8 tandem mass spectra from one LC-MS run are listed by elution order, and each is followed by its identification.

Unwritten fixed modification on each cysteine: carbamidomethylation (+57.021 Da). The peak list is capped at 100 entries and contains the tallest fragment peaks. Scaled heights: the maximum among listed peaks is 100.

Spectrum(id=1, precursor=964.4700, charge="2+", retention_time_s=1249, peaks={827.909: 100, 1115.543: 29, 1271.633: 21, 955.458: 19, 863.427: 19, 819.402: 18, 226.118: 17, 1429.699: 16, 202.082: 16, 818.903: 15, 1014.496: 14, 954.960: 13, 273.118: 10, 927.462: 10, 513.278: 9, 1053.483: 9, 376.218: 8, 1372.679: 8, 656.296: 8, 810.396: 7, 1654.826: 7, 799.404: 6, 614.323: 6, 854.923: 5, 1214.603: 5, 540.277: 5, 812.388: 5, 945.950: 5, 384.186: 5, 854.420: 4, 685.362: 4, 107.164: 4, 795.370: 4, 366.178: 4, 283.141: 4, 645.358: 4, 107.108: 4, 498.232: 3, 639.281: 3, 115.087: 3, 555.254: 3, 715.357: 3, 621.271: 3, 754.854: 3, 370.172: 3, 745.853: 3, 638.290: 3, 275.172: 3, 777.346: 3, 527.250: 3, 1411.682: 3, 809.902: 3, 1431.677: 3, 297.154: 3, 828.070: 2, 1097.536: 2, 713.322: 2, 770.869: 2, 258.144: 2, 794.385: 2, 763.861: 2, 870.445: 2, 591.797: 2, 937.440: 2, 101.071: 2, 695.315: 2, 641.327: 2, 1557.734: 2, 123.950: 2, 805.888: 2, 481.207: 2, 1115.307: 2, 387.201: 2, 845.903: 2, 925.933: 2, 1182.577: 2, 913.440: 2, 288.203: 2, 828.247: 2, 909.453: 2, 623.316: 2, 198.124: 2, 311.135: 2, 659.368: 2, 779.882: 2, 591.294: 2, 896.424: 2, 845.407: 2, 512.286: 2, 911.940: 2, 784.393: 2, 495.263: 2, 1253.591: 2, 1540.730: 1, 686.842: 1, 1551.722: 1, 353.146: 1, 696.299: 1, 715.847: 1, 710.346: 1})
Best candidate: SNAPQGTGVTSGANATHTQK via the M+1 peak [0.99]
Share of listed intensity explained: 82%
Peak identities: 101.071 (imm Q), 198.124 (internal PQ-CO), 202.082 (b2), 226.118 (internal PQ), 258.144 (y2-NH3), 273.118 (b3), 275.172 (y2), 283.141 (internal NAP), 297.154 (internal APQ), 353.146 (b4-NH3), 370.172 (b4), 376.218 (y3), 384.186 (internal PQGT), 481.207 (b5-NH3), 495.263 (y4-H2O), 498.232 (b5), 513.278 (y4), 540.277 (internal PQGTGV), 555.254 (b6), 614.323 (y5), 638.290 (b7-H2O), 639.281 (b7-NH3), 656.296 (b7), 685.362 (y6), 686.842 (y14++), 695.315 (b8-H2O), 696.299 (b8-NH3), 713.322 (b8), 715.357 (y15++), 770.869 (y16-NH3++), 784.393 (a9), 794.385 (b9-H2O), 795.370 (b9-NH3), 799.404 (y7), 812.388 (b9), 818.903 (y17-H2O++), 819.402 (y17-NH3++), 827.909 (y17++), 854.420 (y18-H2O++), 854.923 (y18-NH3++), 863.427 (y18++), 870.445 (y8), 909.453 (y9-H2O), 911.940 (y19-NH3++), 913.440 (b10), 927.462 (y9), 954.960 (precursor-H2O++), 955.458 (precursor-NH3++), 1014.496 (y10), 1097.536 (y11-H2O), 1115.543 (y11), 1214.603 (y12), 1271.633 (y13), 1372.679 (y14), 1411.682 (y15-H2O), 1429.699 (y15), 1540.730 (y16-NH3), 1551.722 (b17), 1654.826 (y17)

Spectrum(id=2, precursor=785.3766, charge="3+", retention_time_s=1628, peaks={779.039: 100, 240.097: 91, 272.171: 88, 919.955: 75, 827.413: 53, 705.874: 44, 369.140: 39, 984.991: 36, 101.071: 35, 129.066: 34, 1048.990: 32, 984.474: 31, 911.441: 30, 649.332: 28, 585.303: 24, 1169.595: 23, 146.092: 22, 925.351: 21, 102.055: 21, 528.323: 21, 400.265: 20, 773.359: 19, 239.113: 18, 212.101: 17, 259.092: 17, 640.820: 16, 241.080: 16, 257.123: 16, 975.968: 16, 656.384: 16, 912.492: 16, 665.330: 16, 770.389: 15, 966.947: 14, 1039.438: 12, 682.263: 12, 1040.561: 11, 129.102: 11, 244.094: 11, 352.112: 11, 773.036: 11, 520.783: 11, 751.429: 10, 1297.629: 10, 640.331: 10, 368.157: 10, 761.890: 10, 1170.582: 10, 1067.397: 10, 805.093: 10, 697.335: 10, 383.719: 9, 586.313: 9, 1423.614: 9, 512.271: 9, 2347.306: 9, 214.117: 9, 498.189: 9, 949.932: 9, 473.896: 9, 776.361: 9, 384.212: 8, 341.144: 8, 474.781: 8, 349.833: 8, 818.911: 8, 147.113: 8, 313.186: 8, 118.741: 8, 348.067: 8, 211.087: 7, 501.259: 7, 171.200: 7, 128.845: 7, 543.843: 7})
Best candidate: QQEEGQNELQEQQQQQKPR via the M+1 peak [0.99]
Share of listed intensity explained: 71%
Peak identities: 101.071 (a1), 102.055 (imm E), 239.113 (b2-H2O), 240.097 (b2-NH3), 241.080 (internal EE-H2O), 257.123 (b2), 259.092 (internal EE), 272.171 (y2), 368.157 (b3-H2O), 369.140 (b3-NH3), 384.212 (y6-NH3++), 400.265 (y3), 498.189 (b4-NH3), 512.271 (y8-NH3++), 520.783 (y8++), 528.323 (y4), 585.303 (y9++), 640.331 (y10-H2O++), 640.820 (y10-NH3++), 649.332 (y10++), 656.384 (y5), 705.874 (y11++), 761.890 (y12-NH3++), 770.389 (y12++), 779.039 (precursor-H2O+++), 818.911 (y13-NH3++), 827.413 (y13++), 911.441 (y15-NH3++), 912.492 (y7), 919.955 (y15++), 925.351 (b8-H2O), 975.968 (y16-NH3++), 984.474 (y16++), 1039.438 (b9-NH3), 1040.561 (y8), 1048.990 (y17++), 1169.595 (y9), 1423.614 (b12-H2O)

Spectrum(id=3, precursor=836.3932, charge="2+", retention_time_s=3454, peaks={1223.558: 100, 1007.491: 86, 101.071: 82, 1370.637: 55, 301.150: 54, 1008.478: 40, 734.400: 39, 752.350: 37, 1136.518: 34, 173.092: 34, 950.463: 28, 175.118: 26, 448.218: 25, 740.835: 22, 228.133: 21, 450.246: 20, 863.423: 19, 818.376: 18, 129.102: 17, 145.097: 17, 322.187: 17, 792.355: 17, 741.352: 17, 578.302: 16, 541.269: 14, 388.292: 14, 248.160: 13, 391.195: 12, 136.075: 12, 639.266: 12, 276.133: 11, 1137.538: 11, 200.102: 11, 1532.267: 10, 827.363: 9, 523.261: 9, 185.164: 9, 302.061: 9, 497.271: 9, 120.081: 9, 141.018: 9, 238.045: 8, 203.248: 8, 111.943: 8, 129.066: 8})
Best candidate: TAQFSEGSEGVQQFR via the M+1 peak [0.99]
Share of listed intensity explained: 70%
Peak identities: 101.071 (imm Q), 120.081 (imm F), 145.097 (a2), 173.092 (b2), 175.118 (y1), 200.102 (internal AQ), 228.133 (internal VQ), 276.133 (internal QF), 301.150 (b3), 322.187 (y2), 448.218 (b4), 450.246 (y3), 578.302 (y4), 734.400 (y6), 740.835 (y13-H2O++), 827.363 (precursor-NH3++), 863.423 (y7), 950.463 (y8), 1007.491 (y9), 1136.518 (y10), 1223.558 (y11), 1370.637 (y12)

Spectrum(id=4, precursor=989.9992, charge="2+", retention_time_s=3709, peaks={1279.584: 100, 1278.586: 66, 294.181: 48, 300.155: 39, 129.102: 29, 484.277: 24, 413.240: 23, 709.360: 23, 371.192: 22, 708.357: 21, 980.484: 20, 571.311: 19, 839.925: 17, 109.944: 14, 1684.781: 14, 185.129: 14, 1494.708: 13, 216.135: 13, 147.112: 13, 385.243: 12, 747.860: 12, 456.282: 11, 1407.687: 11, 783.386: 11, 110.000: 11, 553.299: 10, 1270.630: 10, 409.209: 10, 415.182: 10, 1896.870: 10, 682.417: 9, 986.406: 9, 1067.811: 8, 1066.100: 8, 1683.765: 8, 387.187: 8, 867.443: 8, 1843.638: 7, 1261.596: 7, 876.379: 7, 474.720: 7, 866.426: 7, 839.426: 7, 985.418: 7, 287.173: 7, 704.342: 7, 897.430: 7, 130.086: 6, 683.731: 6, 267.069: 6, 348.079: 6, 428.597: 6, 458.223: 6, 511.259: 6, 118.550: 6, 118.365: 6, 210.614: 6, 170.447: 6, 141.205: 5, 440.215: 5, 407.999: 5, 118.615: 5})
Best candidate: ALDLASKPEGEGTPTTDFK via the M+2 peak [0.99]
Share of listed intensity explained: 63%
Peak identities: 129.102 (y1-H2O), 130.086 (y1-NH3), 147.112 (y1), 185.129 (b2), 287.173 (internal ASK), 294.181 (y2), 300.155 (b3), 385.243 (a4), 387.187 (internal DLAS), 409.209 (y3), 413.240 (b4), 415.182 (internal PTTD), 456.282 (a5), 484.277 (b5), 553.299 (b6-H2O), 571.311 (b6), 708.357 (y6), 709.360 (y6 isotope), 839.426 (y16++), 839.925 (y16++ isotope), 866.426 (y8), 980.484 (precursor-NH3++), 1278.586 (y12), 1279.584 (y12 isotope)

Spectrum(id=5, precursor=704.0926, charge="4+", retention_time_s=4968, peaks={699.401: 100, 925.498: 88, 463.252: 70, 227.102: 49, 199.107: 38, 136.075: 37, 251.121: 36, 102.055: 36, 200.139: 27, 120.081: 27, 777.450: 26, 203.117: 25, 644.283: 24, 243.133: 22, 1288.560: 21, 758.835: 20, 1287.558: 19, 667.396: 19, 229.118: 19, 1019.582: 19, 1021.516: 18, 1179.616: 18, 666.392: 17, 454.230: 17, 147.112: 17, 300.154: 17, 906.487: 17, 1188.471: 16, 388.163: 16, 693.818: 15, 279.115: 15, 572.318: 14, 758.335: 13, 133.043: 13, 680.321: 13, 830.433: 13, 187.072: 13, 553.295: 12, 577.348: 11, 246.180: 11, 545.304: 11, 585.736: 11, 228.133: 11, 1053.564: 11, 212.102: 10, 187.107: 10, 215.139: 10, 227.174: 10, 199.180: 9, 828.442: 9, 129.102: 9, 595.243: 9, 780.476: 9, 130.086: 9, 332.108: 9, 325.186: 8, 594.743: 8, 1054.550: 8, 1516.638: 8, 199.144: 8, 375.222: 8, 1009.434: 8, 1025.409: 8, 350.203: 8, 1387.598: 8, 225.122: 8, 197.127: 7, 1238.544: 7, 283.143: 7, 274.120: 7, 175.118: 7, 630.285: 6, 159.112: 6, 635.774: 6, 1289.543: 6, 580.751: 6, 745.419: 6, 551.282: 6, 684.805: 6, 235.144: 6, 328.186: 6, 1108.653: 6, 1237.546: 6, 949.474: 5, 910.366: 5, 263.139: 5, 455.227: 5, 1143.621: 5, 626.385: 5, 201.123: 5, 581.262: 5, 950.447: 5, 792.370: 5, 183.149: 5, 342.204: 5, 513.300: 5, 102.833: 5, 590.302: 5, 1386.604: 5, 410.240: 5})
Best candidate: FMSDGKEETYVVELEGAPEPNIEVK via the M+3 peak [0.99]
Share of listed intensity explained: 53%
Peak identities: 102.055 (imm E), 120.081 (imm F), 129.102 (y1-H2O), 130.086 (y1-NH3), 136.075 (imm Y), 147.112 (y1), 246.180 (y2), 251.121 (a2), 279.115 (b2), 300.154 (internal LEG), 325.186 (internal PNI), 328.186 (internal VVE), 342.204 (internal VEL), 350.203 (y6++), 375.222 (y3), 454.230 (internal EPNI), 463.252 (y8++), 551.282 (internal PEPNI), 553.295 (internal PNIEV), 585.736 (b10-H2O++), 594.743 (b10++), 595.243 (b10++ isotope), 635.774 (b11-NH3++), 644.283 (b11++), 680.321 (internal PEPNIE), 684.805 (b12-H2O++), 693.818 (b12++), 699.401 (y6), 758.335 (b13++), 758.835 (b13++ isotope), 828.442 (y7), 925.498 (y8), 1025.409 (b9), 1053.564 (y10), 1188.471 (b10), 1287.558 (b11), 1288.560 (b11 isotope), 1386.604 (b12), 1387.598 (b12 isotope)

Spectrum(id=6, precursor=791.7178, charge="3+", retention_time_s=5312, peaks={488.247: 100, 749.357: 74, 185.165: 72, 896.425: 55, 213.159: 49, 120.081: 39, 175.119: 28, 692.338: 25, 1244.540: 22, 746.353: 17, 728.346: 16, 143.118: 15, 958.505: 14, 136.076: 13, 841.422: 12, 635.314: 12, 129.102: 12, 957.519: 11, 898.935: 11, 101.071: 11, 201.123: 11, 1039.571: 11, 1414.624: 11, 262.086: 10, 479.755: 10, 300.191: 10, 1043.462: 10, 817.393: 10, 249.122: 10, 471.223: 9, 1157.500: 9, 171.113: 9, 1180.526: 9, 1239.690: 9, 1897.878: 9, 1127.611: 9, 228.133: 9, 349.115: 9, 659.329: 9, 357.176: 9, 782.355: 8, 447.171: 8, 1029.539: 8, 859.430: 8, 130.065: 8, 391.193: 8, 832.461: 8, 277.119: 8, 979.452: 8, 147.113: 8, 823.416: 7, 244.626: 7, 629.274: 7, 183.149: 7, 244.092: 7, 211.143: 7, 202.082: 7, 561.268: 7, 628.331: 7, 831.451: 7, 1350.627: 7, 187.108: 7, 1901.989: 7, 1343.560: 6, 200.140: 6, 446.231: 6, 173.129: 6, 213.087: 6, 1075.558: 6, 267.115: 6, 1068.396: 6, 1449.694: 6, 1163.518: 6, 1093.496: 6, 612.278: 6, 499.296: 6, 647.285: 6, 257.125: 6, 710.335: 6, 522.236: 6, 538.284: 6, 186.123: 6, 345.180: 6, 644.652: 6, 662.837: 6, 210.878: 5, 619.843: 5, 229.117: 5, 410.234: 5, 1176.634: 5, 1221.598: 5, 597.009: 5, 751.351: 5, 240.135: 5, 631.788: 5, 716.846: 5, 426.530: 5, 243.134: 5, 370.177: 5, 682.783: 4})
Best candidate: IVSTEESLVAVSNM[+15.9949]FGGFPSER via the M+1 peak [0.99]
Share of listed intensity explained: 61%
Peak identities: 120.081 (imm F), 143.118 (internal VA-CO), 171.113 (internal VA), 173.129 (internal SL-CO), 175.119 (y1), 185.165 (a2), 187.108 (internal VS), 201.123 (internal SL), 202.082 (internal SN), 213.159 (b2), 244.626 (y4++), 262.086 (internal NM[+15.9949]), 300.191 (b3), 349.115 (internal SNM[+15.9949]), 391.193 (y3), 447.171 (internal STEE), 471.223 (y4-NH3), 488.247 (y4), 522.236 (y9++), 635.314 (y5), 659.329 (b6), 692.338 (y6), 728.346 (b7-H2O), 746.353 (b7), 749.357 (y7), 841.422 (b8-H2O), 859.430 (b8), 896.425 (y8), 958.505 (b9), 1029.539 (b10), 1043.462 (y9), 1157.500 (y10), 1244.540 (y11), 1414.624 (y13)

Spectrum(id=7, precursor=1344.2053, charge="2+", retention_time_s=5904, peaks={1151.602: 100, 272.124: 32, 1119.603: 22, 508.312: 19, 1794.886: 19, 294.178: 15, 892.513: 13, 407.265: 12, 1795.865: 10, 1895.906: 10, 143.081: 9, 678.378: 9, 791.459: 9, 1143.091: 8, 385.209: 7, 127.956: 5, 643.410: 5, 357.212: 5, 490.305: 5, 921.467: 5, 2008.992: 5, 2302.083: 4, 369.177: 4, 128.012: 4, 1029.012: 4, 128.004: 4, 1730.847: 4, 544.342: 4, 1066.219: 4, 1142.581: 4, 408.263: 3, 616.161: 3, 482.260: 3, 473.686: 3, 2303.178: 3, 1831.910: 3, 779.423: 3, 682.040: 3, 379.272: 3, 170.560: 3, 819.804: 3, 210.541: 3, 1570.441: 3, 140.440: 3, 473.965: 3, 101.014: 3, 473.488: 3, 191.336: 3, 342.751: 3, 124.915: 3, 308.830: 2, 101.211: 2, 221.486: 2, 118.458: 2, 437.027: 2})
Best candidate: AAEIPPVLTPEASVASFM[+15.9949]TDVANLVK via the M+1 peak [0.90]
Share of listed intensity explained: 72%
Peak identities: 143.081 (b2), 272.124 (b3), 294.178 (internal PPV), 357.212 (a4), 385.209 (b4), 407.265 (internal IPPV), 482.260 (b5), 508.312 (internal PPVLT), 544.342 (y5), 643.410 (y6), 678.378 (b7), 791.459 (b8), 892.513 (b9), 1119.603 (y22-CH4SO++), 1142.581 (y22-H2O++), 1143.091 (y22-NH3++), 1151.602 (y22++), 1794.886 (y17), 1895.906 (y18), 2008.992 (y19)

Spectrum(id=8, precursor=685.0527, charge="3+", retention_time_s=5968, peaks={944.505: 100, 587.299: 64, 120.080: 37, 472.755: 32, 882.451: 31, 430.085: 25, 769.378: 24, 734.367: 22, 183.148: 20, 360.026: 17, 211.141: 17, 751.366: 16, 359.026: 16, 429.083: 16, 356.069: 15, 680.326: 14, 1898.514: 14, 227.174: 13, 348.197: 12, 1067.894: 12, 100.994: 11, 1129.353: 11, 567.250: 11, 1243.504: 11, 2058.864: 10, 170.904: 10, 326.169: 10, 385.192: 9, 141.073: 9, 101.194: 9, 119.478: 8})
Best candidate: EAAAQNLALLLPLFPDLDK via the M+1 peak [0.90]
Share of listed intensity explained: 61%
Peak identities: 120.080 (imm F), 183.148 (internal LP-CO), 211.141 (internal LP), 227.174 (internal LL), 326.169 (internal PDL), 472.755 (y8++), 567.250 (b6-H2O), 587.299 (y5), 680.326 (b7-H2O), 734.367 (y6), 751.366 (b8-H2O), 769.378 (b8), 944.505 (y8)

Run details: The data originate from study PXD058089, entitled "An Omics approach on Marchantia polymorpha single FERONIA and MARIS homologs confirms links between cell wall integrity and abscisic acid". The biological source of the sample is Marchantia polymorpha. Sample conditions: run type: fraction series; material: thallus with rhizoids; pooled conditions: Tak-1, Tak-2, Mpfer-1, Mpmri-1; extract: strong cation exchange fractionation; fraction: SCX fraction 6. Peptides were produced with trypsin as the protease. MS instrument: Q Exactive Plus | fragmentation: HCD.